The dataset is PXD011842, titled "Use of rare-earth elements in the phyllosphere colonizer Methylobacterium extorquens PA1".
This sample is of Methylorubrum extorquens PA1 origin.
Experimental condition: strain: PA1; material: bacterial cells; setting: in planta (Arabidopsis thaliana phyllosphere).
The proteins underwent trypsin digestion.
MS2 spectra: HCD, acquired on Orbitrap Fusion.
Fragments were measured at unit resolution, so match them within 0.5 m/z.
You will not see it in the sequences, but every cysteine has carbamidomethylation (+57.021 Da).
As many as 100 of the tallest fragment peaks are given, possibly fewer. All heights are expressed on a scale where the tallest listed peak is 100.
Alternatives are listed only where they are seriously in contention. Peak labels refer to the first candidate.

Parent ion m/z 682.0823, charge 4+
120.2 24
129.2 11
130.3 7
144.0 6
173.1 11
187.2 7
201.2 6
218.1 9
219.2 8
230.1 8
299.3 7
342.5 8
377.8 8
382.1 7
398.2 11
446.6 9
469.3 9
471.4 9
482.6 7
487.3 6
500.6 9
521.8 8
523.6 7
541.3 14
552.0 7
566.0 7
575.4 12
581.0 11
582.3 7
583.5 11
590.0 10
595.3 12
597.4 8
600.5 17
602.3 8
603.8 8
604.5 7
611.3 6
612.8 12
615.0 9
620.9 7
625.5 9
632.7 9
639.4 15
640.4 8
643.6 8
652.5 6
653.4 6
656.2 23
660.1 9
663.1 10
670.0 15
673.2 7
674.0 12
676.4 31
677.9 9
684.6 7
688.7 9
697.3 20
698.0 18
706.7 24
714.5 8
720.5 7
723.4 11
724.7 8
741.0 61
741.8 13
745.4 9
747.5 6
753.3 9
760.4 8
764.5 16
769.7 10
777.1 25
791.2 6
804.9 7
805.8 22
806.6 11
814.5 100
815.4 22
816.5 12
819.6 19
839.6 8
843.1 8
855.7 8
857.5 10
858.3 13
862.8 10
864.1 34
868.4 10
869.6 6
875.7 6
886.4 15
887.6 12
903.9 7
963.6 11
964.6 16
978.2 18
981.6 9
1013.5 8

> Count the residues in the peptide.
The peptide is 28 residues long.

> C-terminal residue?
K, that is, lysine.

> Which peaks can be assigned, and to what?
120.2 Imm-F
173.1 a2
218.1 y2
230.1 a3
398.2 b5-H2O
541.3 y5
582.3 b7-H2O
600.5 b7
656.2 y6
677.9 precursor-H2O++++
741.0 y14++
814.5 y15++
864.1 y16++
868.4 b11-H2O
869.6 b11-H2O 13C
886.4 b11
963.6 y9
981.6 b12-H2O

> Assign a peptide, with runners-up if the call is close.
LSGGTLATAGGLVFSGEEDGHLDAHDAK
Confidence: 98%

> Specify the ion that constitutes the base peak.
m/z 814.5 represents y15++, namely the last 15 residues (FSGEEDGHLDAHDAK), charge 2+.